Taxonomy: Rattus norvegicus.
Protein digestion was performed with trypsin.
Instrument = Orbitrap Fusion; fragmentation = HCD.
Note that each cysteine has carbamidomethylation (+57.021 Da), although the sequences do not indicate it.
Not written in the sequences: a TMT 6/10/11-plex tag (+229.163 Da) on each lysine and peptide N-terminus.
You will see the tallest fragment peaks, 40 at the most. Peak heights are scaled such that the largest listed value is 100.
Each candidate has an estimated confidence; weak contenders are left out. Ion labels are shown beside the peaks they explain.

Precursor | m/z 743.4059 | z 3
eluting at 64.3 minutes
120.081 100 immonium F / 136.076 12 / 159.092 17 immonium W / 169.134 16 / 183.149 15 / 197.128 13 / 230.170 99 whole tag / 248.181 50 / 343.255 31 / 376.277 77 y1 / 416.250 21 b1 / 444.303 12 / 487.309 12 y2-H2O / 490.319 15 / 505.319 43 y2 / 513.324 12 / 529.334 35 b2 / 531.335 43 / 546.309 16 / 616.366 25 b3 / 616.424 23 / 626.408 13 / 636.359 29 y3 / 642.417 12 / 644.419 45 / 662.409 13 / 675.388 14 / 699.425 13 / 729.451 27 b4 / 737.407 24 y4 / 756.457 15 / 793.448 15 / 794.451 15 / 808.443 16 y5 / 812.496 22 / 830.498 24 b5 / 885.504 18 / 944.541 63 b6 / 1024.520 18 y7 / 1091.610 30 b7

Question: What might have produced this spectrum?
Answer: WISLTNFISEATMEK, 0.99

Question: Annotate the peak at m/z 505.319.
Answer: The annotation at m/z 505.319 is y2, which stands for the last 2 residues (EK), charge 1+.